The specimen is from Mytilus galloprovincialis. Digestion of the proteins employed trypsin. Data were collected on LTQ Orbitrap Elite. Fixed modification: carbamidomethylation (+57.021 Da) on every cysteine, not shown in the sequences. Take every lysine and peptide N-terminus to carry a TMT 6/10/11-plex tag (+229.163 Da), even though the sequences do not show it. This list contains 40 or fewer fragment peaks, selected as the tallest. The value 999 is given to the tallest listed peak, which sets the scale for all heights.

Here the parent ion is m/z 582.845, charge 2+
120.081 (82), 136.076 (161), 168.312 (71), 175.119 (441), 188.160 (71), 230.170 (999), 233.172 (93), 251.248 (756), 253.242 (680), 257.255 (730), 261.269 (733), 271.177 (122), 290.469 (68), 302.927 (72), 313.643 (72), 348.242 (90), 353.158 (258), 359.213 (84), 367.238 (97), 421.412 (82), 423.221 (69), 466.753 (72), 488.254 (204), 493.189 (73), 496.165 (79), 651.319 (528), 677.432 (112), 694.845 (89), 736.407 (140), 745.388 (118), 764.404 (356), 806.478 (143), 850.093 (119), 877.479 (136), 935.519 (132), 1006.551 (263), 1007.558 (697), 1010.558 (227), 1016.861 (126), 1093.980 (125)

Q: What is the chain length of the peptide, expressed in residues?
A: Length: 7 residues.

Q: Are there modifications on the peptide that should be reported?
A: No, there is none to report.

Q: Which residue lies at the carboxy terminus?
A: Arginine (R)

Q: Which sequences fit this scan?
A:
  EEYLLIR (prob. 99%)

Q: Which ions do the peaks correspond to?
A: y1 = 175.119, y5 = 677.432, y6 = 806.478, b1 = 359.213, b2 = 488.254, b3 = 651.319, b4 = 764.404, b5 = 877.479, y2-NH3 = 271.177, a4 = 736.407, Y immonium = 136.076, whole tag = 230.170

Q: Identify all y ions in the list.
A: y1, y5 and y6.

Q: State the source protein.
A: Ras GTPase-activating-like protein IQGAP1 (MGAL_10B071058, A0A8B6EJ05), residues 1017 to 1023.

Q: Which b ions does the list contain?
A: b1, b2, b3, b4 and b5.